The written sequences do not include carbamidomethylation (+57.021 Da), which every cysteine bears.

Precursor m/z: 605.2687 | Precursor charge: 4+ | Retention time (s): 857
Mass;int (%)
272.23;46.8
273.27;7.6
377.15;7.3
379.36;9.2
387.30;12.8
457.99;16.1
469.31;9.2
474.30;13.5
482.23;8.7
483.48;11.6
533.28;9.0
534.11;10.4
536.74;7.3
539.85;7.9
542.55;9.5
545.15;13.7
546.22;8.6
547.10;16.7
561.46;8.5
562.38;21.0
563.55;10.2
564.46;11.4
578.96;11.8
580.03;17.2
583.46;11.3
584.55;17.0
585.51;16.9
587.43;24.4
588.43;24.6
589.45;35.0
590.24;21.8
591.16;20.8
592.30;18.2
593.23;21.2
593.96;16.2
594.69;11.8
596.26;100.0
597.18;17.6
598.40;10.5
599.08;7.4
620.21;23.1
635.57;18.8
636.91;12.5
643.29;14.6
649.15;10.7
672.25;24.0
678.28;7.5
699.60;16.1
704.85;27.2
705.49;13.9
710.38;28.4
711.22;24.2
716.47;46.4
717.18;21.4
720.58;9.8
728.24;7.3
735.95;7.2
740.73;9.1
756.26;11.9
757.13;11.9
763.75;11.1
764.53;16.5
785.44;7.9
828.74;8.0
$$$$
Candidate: KAKEQEAEPEEQEEDSSSDPR 99%
Calculated monoisotopic mass: 2417.0466 Da | Error: -0.4 ppm | From protein: Microfibrillar-associated protein 1 (MFAP1, P55081) | Organism: Homo sapiens | Residues the ladder does not order: K1-A7, E8-E11, E13-S17, P20-R21
What each peak is: y2+ = 272.23; y3+ = 387.30; y4+ = 474.30; b11++ = 635.57; b18+++ = 678.28; b12++ = 699.60; b19+++ = 716.47; b7+ = 785.44

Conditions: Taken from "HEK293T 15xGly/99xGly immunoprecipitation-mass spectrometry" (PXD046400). This one is from Homo sapiens. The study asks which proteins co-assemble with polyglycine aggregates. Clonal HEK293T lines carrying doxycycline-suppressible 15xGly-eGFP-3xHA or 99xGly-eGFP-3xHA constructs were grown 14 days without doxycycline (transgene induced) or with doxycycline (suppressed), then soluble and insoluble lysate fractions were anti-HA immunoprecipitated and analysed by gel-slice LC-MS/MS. Conditions of this sample: strain: HEK293T; material: cells; extract: anti-HA immunoprecipitate. Proteins were subjected to digestion with trypsin. Fragment spectra were generated by CID and measured on LTQ Orbitrap Elite. Fragment tolerance: 0.5 m/z.